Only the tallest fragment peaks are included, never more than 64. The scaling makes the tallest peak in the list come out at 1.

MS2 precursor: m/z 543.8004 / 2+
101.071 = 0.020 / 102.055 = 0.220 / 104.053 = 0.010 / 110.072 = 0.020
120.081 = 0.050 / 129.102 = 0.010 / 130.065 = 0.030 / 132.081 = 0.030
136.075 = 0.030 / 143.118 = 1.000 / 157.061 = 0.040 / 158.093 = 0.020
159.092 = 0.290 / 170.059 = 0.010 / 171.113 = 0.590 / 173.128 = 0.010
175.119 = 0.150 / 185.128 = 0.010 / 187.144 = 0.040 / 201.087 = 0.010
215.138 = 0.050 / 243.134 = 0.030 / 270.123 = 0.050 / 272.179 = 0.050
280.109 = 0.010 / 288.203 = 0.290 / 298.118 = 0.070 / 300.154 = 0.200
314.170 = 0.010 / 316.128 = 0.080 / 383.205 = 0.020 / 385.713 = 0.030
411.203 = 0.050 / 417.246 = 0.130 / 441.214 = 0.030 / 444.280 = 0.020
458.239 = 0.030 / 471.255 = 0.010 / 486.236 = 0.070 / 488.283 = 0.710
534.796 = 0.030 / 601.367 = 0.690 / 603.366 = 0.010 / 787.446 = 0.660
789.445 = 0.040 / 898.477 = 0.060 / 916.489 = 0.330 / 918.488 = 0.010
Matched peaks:
175.119 → y1 +R
288.203 → y2 +I
417.246 → y3 +E
488.283 → y4 +A
601.367 → y5 +I
787.446 → y6 +W
916.489 → y7 +E
171.113 → b2 +GL
300.154 → b3 +E
486.236 → b4 +W
158.093 → y1-NH3
471.255 → y4-NH3
385.713 → y6-NH3^2
898.477 → y7-H2O
143.118 → a2
458.239 → a4
534.796 → parent-H2O^2
185.128 → int. IA
201.087 → int. AE
215.138 → int. LE-CO
243.134 → int. LE
298.118 → int. EW-H2O
314.170 → int. IAE
316.128 → int. EW
102.055 → imm. E
159.092 → imm. W
Best hit: GLEWIAEIR (very high)
Modifications: none
Calculated monoisotopic mass: 1085.5869 Da
Precursor mass error: -0.6 ppm
Intensity explained: 91%
Cleavages seen: 7 of 8
Protein: Ig heavy chain V-III region E109 (P01798)
Protein's organism: Mus musculus
Order not fixed by the main ion series: G1-L2

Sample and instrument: Sample: Mus musculus. Recorded for this sample: material: brain. Enzyme: trypsin. Analysis was carried out on Q Exactive.